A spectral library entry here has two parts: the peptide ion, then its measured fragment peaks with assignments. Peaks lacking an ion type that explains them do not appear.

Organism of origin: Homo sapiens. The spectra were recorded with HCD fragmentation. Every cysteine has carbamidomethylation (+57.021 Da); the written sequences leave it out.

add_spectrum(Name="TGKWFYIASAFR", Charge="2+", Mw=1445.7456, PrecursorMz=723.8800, moz=np.array([120.081, 136.075, 158.092, 159.077, 159.091, 175.118, 185.129, 186.123, 269.160, 287.170, 305.161, 306.160, 322.188, 334.154, 377.182, 393.224, 445.258, 455.238, 473.250, 480.255, 497.220, 551.292, 610.297, 620.317, 644.847, 664.376, 827.438, 974.506, 1160.586]), ab=np.array([56, 31, 4, 5, 42, 24, 4, 40, 8, 32, 5, 5, 4, 7, 4, 4, 8, 9, 47, 14, 5, 27, 6, 12, 5, 34, 70, 100, 86]), ion=["immonium F", "immonium Y", "y1-NH3", "b2", "immonium W", "y1", "internal IA", "internal GK", "b3-H2O", "b3", "y2-NH3", "internal WF-CO", "y2", "internal WF", "internal ASAF", "y3", "a4", "b4-H2O", "b4", "y4", "internal WFY", "y5", "internal WFYI", "b5", "y10 2+", "y6", "y7", "y8", "y9"])
Estimated confidence: very high

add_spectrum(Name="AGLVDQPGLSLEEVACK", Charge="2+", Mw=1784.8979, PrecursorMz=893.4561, moz=np.array([101.071, 129.103, 214.155, 242.150, 244.092, 307.143, 313.223, 341.219, 343.160, 378.180, 438.234, 440.216, 456.244, 477.252, 566.295, 584.302, 597.323, 601.807, 735.329, 848.414, 935.452, 1105.537, 1184.596, 1202.607, 1313.633, 1330.678, 1445.673, 1446.675]), ab=np.array([6, 5, 4, 55, 6, 5, 19, 18, 4, 18, 6, 5, 16, 5, 7, 5, 5, 6, 5, 6, 31, 5, 5, 100, 6, 5, 14, 19]), ion=["a2", "y1-H2O", "a3", "b3", "internal DQ", "y2", "a4", "b4", "internal VDQ", "y3", "b5-H2O", "internal VDQP", "b5", "y4", "b6-H2O", "b6", "internal PGLSLE", "y11 2+", "y6", "y7", "y8", "y10", "y11-H2O", "y11", "y12-NH3", "y12", "y13", "y13 isotope"])
Estimated confidence: very high